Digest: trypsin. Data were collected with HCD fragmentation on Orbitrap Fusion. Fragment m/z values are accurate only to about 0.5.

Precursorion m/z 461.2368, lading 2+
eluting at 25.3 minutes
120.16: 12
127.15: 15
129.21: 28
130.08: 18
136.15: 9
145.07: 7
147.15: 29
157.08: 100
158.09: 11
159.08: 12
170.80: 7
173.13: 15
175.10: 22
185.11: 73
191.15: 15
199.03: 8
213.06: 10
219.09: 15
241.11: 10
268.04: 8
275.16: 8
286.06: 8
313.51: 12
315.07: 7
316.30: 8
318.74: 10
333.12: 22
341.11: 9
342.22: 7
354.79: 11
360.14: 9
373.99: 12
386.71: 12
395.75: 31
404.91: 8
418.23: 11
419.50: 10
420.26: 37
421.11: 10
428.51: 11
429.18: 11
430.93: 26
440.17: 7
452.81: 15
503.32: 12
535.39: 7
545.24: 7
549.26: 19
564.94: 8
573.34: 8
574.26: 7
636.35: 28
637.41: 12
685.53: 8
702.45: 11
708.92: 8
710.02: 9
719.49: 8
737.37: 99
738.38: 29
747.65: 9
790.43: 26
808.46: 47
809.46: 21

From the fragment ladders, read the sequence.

At charge 2+, a precursor m/z of 461.2368 gives a neutral mass of 920.459 Da.

y-ion ladder, read starting at the C-terminus, from H2O plus a proton (19.018):
y1 147.15: +128.13 = K/Q
y2 333.12: +185.97 = W
y3 420.26: +87.14 = S
y4 549.26: +129.00 = E
y5 636.35: +87.09 = S
y6 737.37: +101.02 = T
y7 808.46: +71.09 = A
What is left from the last y ion to MH+: 113.01 = L/I

Series: b; read from: N-terminus; start: a proton (1.007):
b2 185.11: +184.10 = maybe A + L/I, or P + S; order not shown
b3 286.06: +100.95 = T

The matched peptide is IATSESWK, calculated mass 920.460 Da. Caveat: nothing in these steps tells L from I or K from Q.

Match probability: 99%
Fragment ions:
147.15 y1
157.08 a2
159.08 immonium W
185.11 b2
275.16 y4²⁺
286.06 b3
316.30 y2-NH3
318.74 y5²⁺
333.12 y2
395.75 y7-H2O²⁺
404.91 y7²⁺
420.26 y3
421.11 y3 isotope
549.26 y4
636.35 y5
637.41 y5 isotope
719.49 y6-H2O
737.37 y6
738.38 y6 isotope
790.43 y7-H2O
808.46 y7
809.46 y7 isotope